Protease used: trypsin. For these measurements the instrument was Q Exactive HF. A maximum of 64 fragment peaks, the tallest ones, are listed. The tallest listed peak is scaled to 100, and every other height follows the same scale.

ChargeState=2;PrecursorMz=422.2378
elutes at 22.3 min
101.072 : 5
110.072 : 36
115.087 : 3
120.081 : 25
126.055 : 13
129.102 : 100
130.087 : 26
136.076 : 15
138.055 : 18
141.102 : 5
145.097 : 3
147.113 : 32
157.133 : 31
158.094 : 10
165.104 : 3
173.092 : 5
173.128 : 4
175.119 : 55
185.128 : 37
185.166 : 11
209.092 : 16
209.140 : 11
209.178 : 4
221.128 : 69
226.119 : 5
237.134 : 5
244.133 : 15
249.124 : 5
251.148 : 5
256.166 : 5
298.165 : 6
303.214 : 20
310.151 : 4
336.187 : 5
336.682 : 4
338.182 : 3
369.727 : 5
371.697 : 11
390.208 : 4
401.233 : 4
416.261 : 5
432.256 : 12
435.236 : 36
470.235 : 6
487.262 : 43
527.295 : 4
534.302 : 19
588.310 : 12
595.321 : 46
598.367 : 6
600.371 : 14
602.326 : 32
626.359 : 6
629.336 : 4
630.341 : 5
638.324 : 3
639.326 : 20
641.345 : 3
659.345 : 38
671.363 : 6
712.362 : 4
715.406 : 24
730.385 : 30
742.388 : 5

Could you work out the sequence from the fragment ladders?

Precursor (2+) at m/z 422.2378: neutral mass 842.461 Da.

For the y series, read from the C-terminus and start from water plus a proton (19.018):
y1 175.119: +156.101 = R
y? 390.208: +215.089 = a gap that may be N + T, or Q + S (this step gives no order)
y? 487.262: +97.054 = P
y? 588.310: +101.048 = T
y? 659.345: +71.035 = A
y? 730.385: +71.040 = A
Gap from the last y ion to MH+: 113.08 = L/I

The b ions, taken from the N-terminus, build up from a proton (1.007):
b2 185.128: +184.121 = a gap that may be A + L/I (this step gives no order)
b3 256.166: +71.038 = A

The steps fix LAATP(215.089 Da)R, where a mass stands for residues that they leave open. L stands for leucine or isoleucine, which have the same mass.

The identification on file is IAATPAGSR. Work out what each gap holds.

The gap of 215.089 is AGS, calculated 215.091.
Its calculated mass is 842.461 Da, and the precursor gives 842.461.

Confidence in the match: almost certain, 99%
Peak identities:
  157.133 a2
  158.094 y1-NH3
  175.119 y1
  185.128 b2
  226.119 internal PAG
  244.133 y5^2
  256.166 b3
  390.208 y4
  470.235 y5-NH3
  487.262 y5
  588.310 y6
  659.345 y7
  730.385 y8